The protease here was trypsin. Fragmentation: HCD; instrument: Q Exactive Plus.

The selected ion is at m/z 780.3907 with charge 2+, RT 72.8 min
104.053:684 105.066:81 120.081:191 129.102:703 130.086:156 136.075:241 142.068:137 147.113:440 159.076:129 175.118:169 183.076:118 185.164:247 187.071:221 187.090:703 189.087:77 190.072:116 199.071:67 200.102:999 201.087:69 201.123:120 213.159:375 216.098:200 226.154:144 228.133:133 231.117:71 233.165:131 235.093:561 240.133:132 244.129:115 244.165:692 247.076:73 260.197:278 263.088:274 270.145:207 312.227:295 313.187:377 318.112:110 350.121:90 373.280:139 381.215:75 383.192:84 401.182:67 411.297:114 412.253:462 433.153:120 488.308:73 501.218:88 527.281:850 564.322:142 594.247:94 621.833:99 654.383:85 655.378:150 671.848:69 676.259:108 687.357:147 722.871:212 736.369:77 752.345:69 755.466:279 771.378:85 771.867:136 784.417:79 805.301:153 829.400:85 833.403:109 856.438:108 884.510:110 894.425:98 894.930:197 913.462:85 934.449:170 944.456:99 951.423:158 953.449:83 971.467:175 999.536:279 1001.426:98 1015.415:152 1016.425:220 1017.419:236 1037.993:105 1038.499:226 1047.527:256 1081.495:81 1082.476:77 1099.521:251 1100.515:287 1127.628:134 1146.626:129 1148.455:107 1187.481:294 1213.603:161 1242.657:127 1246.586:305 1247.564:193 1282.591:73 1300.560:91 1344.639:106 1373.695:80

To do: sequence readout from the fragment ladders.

Converting the precursor at m/z 780.3907 (2+) to neutral mass gives 1558.767 Da.

y ions read from the C-terminal end; the starting point is water plus a proton (19.018):
y1 147.113: +128.095 = K
y2 260.197: +113.084 = L/I
y3 373.280: +113.083 = L/I
y4 488.308: +115.028 = D
y(n) 755.466: +267.158 = an unassigned stretch
y(n) 884.510: +129.044 = E
y(n) 999.536: +115.026 = D
y(n) 1127.628: +128.092 = K
y(n) 1242.657: +115.029 = D
y(n) 1373.695: +131.038 = M
Step from the last y ion to MH+: 186.08 = a gap (could be W, or A + D, or E + G, in either order)

Take a proton (1.007) as the start and read the b series from the N-terminus:
b(n) 187.071: +186.064 = a gap (could be W, or A + D, or E + G, in either order)
b(n) 318.112: +131.041 = M
b(n) 676.259: +358.147 = an unassigned stretch
b(n) 805.301: +129.042 = E
b(n) 1001.426: +196.125 = a gap (could be P + V, in either order)
b(n) 1187.481: +186.055 = a gap (could be A + D, or E + G, in either order)
b(n) 1300.560: +113.079 = L/I
Subtract the last b ion from the whole peptide (MH+, less water): 241.20 = an unassigned stretch

b 1001.426 plus y 488.308 differs from the neutral mass plus two protons by 71.05 = A

Together the steps give (186.064 Da)MDKDE(196.125 Da)ADLLK, with each open stretch written as its mass. Leu and Ile weigh the same, so both are written L.

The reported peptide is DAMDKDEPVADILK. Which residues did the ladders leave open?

186.064 Da is DA, whose residues add up to 186.064.
196.125 Da is PV, whose residues add up to 196.121.
Its calculated mass is 1558.755 Da, and the precursor gives 1558.767.

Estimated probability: 0.90
Peaks accounted for: 104.053 -> M immonium, 129.102 -> y(1)-H2O, 130.086 -> y(1)-NH3, 147.113 -> y(1), 159.076 -> a(2), 187.071 -> b(2), 260.197 -> y(2), 318.112 -> b(3), 373.280 -> y(3), 383.192 -> int(PVAD), 488.308 -> y(4), 501.218 -> b(9)++, 564.322 -> y(10)++, 594.247 -> b(11)++, 621.833 -> y(11)++, 676.259 -> b(6), 687.357 -> y(12)++, 722.871 -> y(13)++, 755.466 -> y(7), 771.378 -> p-H2O++, 771.867 -> p-NH3++, 805.301 -> b(7), 884.510 -> y(8), 999.536 -> y(9), 1001.426 -> b(9), 1127.628 -> y(10), 1187.481 -> b(11), 1242.657 -> y(11), 1300.560 -> b(12), 1373.695 -> y(12)